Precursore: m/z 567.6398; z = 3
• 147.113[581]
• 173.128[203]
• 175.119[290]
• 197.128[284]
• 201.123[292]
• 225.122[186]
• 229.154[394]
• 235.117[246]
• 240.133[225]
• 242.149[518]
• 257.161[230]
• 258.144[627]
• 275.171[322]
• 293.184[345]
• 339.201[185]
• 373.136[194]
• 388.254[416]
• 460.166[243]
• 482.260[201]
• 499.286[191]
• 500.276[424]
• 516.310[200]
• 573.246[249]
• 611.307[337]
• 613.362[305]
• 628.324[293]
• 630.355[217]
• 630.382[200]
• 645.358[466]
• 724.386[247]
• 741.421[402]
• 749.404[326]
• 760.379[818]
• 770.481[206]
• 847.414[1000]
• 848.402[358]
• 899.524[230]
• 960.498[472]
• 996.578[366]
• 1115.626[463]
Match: LKEELQLSDEQLQK (99%)
Monoisotopic mass: 1699.8992 Da
Share of listed intensity explained: 63%
Bonds covered: 10 of 13
Protein's organism: Homo sapiens
Measured neutral mass: 1699.898 Da
Labelled peaks: {"147.113": "y1", "173.128": "int. LS-28", "201.123": "int. LS", "242.149": "int. LQ", "257.161": "y2-18", "258.144": "y2-17", "275.171": "y2", "373.136": "int. DEQ", "388.254": "y3", "460.166": "int. SDEQ", "482.260": "b4-18", "499.286": "y4-17", "500.276": "b4", "516.310": "y4", "613.362": "b5", "628.324": "y5-17", "645.358": "y5", "724.386": "b6-17", "741.421": "b6", "760.379": "y6", "847.414": "y7", "960.498": "y8"}

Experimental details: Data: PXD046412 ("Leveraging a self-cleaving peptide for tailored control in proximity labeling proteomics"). The origin of the sample is Homo sapiens. Recorded for this sample: material: cells; extract: streptavidin pull-down of biotinylated proteins. The protein sample was treated with trypsin for digestion. For these measurements the instrument was Q Exactive HF. Note that fragments of known charge are reported as if singly charged.